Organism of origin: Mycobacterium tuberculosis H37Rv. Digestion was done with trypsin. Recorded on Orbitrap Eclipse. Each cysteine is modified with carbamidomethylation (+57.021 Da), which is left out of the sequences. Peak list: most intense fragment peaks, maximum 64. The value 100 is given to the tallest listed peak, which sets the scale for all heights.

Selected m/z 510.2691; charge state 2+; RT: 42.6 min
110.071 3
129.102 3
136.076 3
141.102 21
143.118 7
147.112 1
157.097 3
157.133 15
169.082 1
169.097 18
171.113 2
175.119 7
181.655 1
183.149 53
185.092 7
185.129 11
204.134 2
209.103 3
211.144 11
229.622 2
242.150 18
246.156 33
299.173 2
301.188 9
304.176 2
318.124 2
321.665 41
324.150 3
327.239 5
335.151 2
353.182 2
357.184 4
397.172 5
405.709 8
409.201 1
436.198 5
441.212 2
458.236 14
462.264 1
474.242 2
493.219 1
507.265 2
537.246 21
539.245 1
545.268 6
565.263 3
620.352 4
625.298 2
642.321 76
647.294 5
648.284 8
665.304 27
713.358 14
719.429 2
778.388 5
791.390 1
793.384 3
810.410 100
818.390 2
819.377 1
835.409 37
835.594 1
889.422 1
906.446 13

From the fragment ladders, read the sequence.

Precursor at m/z 510.2691 and 2+, hence neutral mass 1018.524 Da.

The y series goes from the C-terminus, and its starting value is water plus a proton (19.018):
y1 175.119: +156.101 = R
y2 335.151: +160.032 = C(+57.02)
y3 436.198: +101.047 = T
y4 537.246: +101.048 = T
y5 665.304: +128.058 = Q
y6 778.388: +113.084 = L/I
y7 835.409: +57.021 = G
y8 906.446: +71.037 = A
Spacing between the final y ion and MH+: 113.08 = L/I

Take a proton (1.007) as the start and read the b series from the N-terminus:
b2 185.129: +184.122 = a gap that may be A + L/I (this step gives no order)
b3 242.150: +57.021 = G

Matched to LAGLQTTCR, 1018.523 Da calc. Note that the steps do not separate L from I.

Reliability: 99%
Marked peaks:
* 157.133 = a2
* 175.119 = y1
* 185.129 = b2
* 242.150 = b3
* 299.173 = int(GLQ)
* 318.124 = y2-NH3
* 324.150 = y5-H2O 2+
* 335.151 = y2
* 409.201 = y7-H2O 2+
* 436.198 = y3
* 537.246 = y4
* 647.294 = y5-H2O
* 648.284 = y5-NH3
* 665.304 = y5
* 778.388 = y6
* 818.390 = y7-NH3
* 835.409 = y7
* 889.422 = y8-NH3
* 906.446 = y8
Another precursor seems to contribute: PIPAPSPDAR (2+), giving b2 211.144, y2 246.156, y4 458.236, y5 545.268, y6 642.321, y7 713.358, y8 810.410